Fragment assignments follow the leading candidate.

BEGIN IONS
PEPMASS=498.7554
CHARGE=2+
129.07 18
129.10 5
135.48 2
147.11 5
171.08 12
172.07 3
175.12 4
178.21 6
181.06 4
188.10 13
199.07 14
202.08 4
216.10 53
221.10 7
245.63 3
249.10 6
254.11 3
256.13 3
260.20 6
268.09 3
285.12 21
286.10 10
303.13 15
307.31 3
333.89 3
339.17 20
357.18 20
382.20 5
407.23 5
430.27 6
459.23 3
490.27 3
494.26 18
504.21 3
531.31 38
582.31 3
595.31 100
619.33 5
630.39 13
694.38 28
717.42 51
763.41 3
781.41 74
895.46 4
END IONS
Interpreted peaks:
y1-18 129.10
y1 147.11
a2 188.10
b2-17 199.07
int. NS 202.08
b2 216.10
y2 260.20
b3-18 285.12
b3-17 286.10
b3 303.13
y7-18^2+ 382.20
y3 407.23
y4-64 430.27
y4 494.26
y5-64 531.31
y5 595.31
y6-64 630.39
y6 694.38
y7-64 717.42
y7-18 763.41
y7 781.41
y8 895.46
Likeliest peptide: TNSVTSM[+15.9949]LK
ID confidence: 99%
Molecular formula: C40H73N11O16S
Error: +0.5 ppm
Explained intensity: 78%
Backbone bonds with an ion: 8 of 8
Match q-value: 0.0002
Residues whose order the peaks leave open: none

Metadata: Organisms in this study: Spodoptera frugiperda and Trichoplusia ni. Proteins were proteolysed with trypsin. Where isotope peaks gave a fragment's charge, it was converted to its singly charged m/z.